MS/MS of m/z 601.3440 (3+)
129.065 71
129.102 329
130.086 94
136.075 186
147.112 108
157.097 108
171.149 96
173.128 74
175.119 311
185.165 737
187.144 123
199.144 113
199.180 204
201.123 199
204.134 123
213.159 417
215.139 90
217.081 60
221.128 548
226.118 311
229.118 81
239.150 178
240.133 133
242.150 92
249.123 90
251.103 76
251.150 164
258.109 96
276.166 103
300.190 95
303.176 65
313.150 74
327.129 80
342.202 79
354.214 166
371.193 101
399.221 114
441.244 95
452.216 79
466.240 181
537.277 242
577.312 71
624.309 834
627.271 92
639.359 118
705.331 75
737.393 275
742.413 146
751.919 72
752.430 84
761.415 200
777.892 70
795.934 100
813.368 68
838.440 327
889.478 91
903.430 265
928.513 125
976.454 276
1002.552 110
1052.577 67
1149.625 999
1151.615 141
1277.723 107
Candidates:
1) VLSPQKPTITLSAYQR: confident
Modifications: none
Theoretical neutral mass: 1801.0098 Da
Error: +0.2 ppm
Share of listed intensity explained: 54%
Cleavages seen: 12 of 15
Protein's organism: Mus musculus
Fragment matches: 136.075 = imm(Y), 173.128 = internal LS-CO, 175.119 = y1, 185.165 = a2, 187.144 = internal TI-CO, 201.123 = internal LS, 213.159 = b2, 215.139 = internal TI, 226.118 = internal PQ, 300.190 = b3, 303.176 = y2, 313.150 = internal SPQ, 354.214 = internal PQK, 441.244 = internal SPQK, 466.240 = y3, 537.277 = y4, 624.309 = y5, 639.359 = y11 2+, 737.393 = y6, 751.919 = y13 2+, 838.440 = y7, 1052.577 = y9, 1149.625 = y10, 1277.723 = y11

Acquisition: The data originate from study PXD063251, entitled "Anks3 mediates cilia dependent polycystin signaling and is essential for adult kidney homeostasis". Organism(s): Mus musculus. The study asks how Anks3 mediates cilia-dependent polycystin signaling in the kidney. Anks3 was immunoprecipitated from primary kidney cell cultures of an inducible Pkd1 conditional mouse line, with (Pkd1 knockout) or without (wild type) in vitro doxycycline induction, three mice each. The Anks3 interactors and phosphorylation changes were compared by label-free proteomics. Proteins were subjected to digestion with trypsin. The mass spectrometer used for acquisition was Q Exactive Plus.